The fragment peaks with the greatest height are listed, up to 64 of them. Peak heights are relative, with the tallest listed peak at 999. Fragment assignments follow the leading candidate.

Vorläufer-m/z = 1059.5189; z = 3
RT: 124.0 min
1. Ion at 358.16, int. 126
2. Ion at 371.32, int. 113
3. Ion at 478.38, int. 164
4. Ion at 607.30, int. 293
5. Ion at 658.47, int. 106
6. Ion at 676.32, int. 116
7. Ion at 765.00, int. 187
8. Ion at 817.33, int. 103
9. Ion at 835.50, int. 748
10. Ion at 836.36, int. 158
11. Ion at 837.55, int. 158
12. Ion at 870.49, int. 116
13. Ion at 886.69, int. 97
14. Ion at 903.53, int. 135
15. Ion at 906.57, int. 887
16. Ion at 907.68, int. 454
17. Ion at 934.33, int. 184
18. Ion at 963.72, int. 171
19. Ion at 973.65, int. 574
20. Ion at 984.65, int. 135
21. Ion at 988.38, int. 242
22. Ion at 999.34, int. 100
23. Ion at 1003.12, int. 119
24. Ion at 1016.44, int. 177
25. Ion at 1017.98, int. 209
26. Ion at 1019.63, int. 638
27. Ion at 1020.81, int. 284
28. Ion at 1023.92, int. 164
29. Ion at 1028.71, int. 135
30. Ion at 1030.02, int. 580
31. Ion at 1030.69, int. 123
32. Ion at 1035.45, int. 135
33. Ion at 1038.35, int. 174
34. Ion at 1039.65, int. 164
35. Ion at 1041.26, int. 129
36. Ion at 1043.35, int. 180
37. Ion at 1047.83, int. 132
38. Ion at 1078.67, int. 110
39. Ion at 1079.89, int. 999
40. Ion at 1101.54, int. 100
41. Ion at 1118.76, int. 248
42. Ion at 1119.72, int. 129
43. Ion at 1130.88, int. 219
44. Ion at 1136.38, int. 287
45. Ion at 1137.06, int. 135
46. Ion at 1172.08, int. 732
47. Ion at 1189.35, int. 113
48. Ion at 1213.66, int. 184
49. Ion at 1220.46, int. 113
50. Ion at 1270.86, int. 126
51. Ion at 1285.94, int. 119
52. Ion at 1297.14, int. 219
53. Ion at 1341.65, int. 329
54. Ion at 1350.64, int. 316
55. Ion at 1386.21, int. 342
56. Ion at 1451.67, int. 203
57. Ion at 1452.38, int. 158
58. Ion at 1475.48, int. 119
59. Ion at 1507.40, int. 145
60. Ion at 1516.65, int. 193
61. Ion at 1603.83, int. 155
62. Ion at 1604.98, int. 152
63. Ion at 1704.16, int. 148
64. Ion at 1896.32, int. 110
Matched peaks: 478.38 [y4 or b5]; 607.30 [y5]; 658.47 [b7-H2O]; 676.32 [b7]; 835.50 [y7]; 836.36 [y7 M+1]; 886.69 [b9]; 906.57 [y8]; 907.68 [y8 M+1]; 973.65 [b18++]; 1019.63 [y9]; 1020.81 [y9 M+1]; 1030.02 [b19++]; 1079.89 [b20++]; 1118.76 [y10]; 1119.72 [y10 M+1]; 1136.38 [b21++]; 1172.08 [b22++]; 1220.46 [b23-H2O++]; 1285.94 [b24++]; 1350.64 [y24++ or b25++]; 1451.67 [b27++]; 1603.83 [b15]; 1604.98 [b15 M+1]
Proposed sequence: DGFGTPTPLEDVC[+57.0215]TIVNELVLADLEAMEK (90%)
Bond coverage: 10 of 28; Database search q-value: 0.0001; Protein: GTP binding protein, putative (28H13.470, Q586V0); Protein's organism: Trypanosoma brucei; Measured neutral mass: 3175.535 Da; Stretches of unproven order: D1-T7, P8-L9, E10-I15, V16-E18, D23-L24, E25-M27, E28-K29

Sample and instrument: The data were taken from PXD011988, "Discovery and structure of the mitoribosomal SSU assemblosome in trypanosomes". The origin of the sample is Trypanosoma brucei brucei TREU927. Sample details: strain: TREU927; material: affinity-purified mitoribosomal small subunit assembly intermediate. Digestion enzyme: trypsin. MS/MS acquired on LTQ Orbitrap Elite. Fragment masses are of low resolution, good to about 0.5 m/z.